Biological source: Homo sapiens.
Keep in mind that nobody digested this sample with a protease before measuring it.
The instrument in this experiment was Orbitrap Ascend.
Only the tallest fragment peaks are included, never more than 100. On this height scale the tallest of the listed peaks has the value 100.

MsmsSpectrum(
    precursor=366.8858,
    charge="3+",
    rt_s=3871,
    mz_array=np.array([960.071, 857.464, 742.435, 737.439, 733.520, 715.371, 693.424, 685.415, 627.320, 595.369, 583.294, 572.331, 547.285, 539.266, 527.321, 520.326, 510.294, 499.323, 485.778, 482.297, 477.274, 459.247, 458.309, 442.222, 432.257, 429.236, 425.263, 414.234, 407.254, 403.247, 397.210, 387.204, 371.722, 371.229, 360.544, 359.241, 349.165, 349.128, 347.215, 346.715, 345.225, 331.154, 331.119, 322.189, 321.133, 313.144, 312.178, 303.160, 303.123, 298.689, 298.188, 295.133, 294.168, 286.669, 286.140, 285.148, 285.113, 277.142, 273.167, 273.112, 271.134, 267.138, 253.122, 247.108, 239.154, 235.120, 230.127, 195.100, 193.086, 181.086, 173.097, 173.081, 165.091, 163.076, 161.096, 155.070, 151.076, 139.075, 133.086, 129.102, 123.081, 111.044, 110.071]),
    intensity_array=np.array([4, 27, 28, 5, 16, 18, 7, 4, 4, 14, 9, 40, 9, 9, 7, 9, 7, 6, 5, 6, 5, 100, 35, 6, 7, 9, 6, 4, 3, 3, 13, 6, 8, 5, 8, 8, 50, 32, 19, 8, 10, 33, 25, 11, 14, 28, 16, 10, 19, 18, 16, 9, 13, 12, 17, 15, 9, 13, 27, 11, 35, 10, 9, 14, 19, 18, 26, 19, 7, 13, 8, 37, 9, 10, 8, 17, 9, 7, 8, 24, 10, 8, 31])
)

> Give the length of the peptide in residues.
It has 9 residues.

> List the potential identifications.
KLDGLIHRF [99%]

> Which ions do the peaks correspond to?
110.071: immonium H, 230.127: y3++, 286.140: internal-LDG, 286.669: y4++, 322.189: y2+, 371.722: y6++, 397.210: b4-NH3+, 407.254: internal-IHR, 414.234: b4+, 429.236: y7++, 442.222: y3-NH3+, 459.247: y3+, 485.778: y8++, 499.323: a5+, 510.294: b5-NH3+, 527.321: b5+, 572.331: y4+, 685.415: y5+, 742.435: y6+, 857.464: y7+

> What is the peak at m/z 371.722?
m/z 371.722: y6++, the last 6 residues (GLIHRF), charge 2+.

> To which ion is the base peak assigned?
For m/z 459.247, the assignment is y3+: the last 3 residues (HRF), charge 1+.

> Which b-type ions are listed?
b4 and b5.